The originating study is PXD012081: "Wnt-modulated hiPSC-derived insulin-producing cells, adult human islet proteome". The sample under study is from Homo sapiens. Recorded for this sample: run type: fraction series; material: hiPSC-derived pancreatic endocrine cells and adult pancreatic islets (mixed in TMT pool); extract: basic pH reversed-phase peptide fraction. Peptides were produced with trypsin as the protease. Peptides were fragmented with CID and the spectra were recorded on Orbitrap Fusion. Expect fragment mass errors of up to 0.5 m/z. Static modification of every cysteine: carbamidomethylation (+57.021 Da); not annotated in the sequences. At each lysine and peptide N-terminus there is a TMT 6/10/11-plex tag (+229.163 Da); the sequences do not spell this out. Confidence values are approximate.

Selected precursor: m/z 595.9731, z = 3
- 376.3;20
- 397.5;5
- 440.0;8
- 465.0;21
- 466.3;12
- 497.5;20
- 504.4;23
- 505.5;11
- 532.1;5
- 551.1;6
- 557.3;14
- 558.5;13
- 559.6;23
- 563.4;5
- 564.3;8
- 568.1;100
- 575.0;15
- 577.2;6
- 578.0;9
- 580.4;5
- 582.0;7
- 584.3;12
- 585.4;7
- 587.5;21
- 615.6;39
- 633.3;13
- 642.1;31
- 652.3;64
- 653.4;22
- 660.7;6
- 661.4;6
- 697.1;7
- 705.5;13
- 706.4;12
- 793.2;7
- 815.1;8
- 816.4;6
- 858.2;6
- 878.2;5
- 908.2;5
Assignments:
y1	376.3
b2	466.3
b6++	497.5
y2	504.4
y7++	568.1
b7++	577.2
b8++	642.1
b3	652.3
b3 isotope	653.4
Peptide call: HVWPEDCEQK
Confidence in the match: very high
Chemical formula: C73[13C]8H122N18[15N]2O23S | Monoisotopic mass: 1784.8921 Da | Error: +3.0 ppm | Share of listed intensity explained: 47% | Bond coverage: 6 of 9 | Measured neutral mass: 1784.897 Da | Order not shown by the fragments: H1-V2, P4-D6